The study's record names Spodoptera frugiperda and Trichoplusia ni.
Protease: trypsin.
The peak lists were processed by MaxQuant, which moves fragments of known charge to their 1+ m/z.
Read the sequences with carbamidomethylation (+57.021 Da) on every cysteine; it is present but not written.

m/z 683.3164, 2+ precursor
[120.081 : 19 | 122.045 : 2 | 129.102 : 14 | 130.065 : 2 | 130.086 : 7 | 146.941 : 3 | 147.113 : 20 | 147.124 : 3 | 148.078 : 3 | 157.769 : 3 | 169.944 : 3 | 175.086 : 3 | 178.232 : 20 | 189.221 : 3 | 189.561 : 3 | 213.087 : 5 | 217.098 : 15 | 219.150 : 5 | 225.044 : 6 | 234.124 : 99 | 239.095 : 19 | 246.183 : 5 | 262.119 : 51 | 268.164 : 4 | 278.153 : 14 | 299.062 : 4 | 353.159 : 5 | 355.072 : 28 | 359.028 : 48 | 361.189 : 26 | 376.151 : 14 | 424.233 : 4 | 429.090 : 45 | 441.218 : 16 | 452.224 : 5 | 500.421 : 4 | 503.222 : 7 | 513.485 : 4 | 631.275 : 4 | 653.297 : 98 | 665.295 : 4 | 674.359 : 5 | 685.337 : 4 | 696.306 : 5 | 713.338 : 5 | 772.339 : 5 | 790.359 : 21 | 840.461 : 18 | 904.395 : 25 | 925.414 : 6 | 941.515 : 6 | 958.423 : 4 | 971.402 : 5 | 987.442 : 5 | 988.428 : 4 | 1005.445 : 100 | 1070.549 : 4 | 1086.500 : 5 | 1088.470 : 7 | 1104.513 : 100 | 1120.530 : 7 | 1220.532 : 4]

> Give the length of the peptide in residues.
11 residues long.

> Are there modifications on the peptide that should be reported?
None to report.

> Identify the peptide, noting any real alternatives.
* NFVTNHPDYMK: confident

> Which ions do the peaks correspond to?
1104.51 (y9); 1005.45 (y8); 234.12 (a2); 653.30 (y5); 262.12 (b2); 361.19 (b3); 904.40 (y7); 790.36 (y6); 147.11 (y1); 120.08 (imm(F)); 441.22 (y3); 129.10 (y1-H2O); 376.15 (int. PDY); 278.15 (y2); 130.09 (y1-NH3); 503.22 (y8^2); 1088.47 (b9); 925.41 (b8); 772.34 (y6-H2O); 452.22 (int. VTNH); 353.16 (int. TNH); 713.34 (b6); 213.09 (int. PD); 696.31 (b6-NH3); 1086.50 (y9-H2O); 987.44 (y8-H2O); 685.34 (a6); 988.43 (y8-NH3)

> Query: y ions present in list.
y1, y2, y3, y5, y6, y7, y8 and y9.

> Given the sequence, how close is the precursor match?
Calc. m/z 683.3164, error -0.1 ppm.